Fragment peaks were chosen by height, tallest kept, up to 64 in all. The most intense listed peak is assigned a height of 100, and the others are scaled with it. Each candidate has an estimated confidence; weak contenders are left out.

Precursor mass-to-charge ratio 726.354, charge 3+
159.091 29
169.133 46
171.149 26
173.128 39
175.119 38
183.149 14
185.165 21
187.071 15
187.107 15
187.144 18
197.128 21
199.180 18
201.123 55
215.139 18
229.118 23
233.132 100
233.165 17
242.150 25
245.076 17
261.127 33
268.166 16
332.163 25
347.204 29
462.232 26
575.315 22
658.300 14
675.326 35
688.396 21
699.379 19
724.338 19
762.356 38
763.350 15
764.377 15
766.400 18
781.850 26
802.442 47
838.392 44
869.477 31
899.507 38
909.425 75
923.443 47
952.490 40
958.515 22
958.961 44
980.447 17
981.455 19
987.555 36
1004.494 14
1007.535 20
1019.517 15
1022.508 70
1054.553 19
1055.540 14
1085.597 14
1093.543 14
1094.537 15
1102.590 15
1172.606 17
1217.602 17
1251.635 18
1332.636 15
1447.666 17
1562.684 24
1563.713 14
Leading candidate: M(+15.99)IAGLLDDDDDGKNLLDATR
P(correct): 99%
Molecular formula: C89H149N25O36S
Calculated mass: 2176.0318 Da
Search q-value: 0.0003
Order not shown by the fragments: M1-I2, G4-L5, G12-K13, A18-T19
Fragment ions: 175.119 = y1; 347.204 = y3; 462.232 = y4; 575.315 = y5; 688.396 = y6; 802.442 = y7; 987.555 = y9; 1102.590 = y10; 1217.602 = y11; 1332.636 = y12; 1447.666 = y13; 724.338 = y13++; 1562.684 = y14; 781.850 = y14++; 838.392 = y15++; 923.443 = y17++; 958.961 = y18++; 261.127 = b2; 332.163 = b3; 197.128 = b2-CH4SO; 268.166 = b3-CH4SO; 233.132 = a2; 242.150 = int(IAG)

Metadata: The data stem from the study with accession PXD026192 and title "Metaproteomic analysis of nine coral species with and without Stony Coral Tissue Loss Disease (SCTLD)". The sample: organism: Dichocoenia stokesii; material: coral nubbin (tissue with skeleton). enzyme=trypsin. The mass spectrometer used for acquisition was Orbitrap Fusion Lumos.